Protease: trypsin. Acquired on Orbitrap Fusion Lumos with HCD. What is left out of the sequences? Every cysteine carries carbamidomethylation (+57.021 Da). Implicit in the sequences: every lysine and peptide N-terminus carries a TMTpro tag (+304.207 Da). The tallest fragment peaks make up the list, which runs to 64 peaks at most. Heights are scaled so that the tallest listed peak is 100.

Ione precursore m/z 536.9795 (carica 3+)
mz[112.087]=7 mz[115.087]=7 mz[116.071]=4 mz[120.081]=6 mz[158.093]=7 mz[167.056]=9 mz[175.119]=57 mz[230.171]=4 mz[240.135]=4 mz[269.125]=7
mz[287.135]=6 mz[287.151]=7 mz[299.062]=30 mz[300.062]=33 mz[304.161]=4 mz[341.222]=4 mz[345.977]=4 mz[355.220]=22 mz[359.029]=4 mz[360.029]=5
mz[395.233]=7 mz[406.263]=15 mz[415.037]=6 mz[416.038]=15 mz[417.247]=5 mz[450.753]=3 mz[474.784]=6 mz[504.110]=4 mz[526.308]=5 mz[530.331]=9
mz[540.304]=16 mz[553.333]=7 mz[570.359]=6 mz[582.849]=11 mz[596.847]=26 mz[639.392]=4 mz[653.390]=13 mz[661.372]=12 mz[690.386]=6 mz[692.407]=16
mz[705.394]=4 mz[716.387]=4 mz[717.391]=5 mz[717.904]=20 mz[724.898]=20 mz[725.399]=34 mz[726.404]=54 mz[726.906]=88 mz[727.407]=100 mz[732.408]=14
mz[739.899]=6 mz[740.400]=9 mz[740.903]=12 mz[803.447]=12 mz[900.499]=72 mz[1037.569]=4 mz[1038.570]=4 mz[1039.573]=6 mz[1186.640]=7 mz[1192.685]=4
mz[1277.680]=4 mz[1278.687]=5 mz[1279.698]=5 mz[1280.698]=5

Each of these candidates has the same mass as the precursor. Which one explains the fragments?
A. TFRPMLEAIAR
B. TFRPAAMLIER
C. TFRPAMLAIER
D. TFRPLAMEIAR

Option: B; peptide: TFRPAAMLIER. Matched fragment ions of the b and y series: 8 for A, 18 for B, 14 for C and 8 for D.

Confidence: high, 99%
Fragment annotation:
immonium R-NH3: 112.087
immonium F: 120.081
y1-NH3: 158.093
y1: 175.119
int PAA: 240.135
y2-NH3: 287.135
y2: 304.161
b3++: 355.220
b4-NH3++: 395.233
b1: 406.263
y3: 417.247
y8++: 450.753
b6++: 474.784
y4: 530.331
b7++: 540.304
b2: 553.333
b8++: 596.847
b9++: 653.390
y5: 661.372
b3-NH3: 692.407
b10++: 717.904
y6: 732.408
y7: 803.447
y8: 900.499
y9-NH3: 1039.573
y10-NH3: 1186.640
b8: 1192.685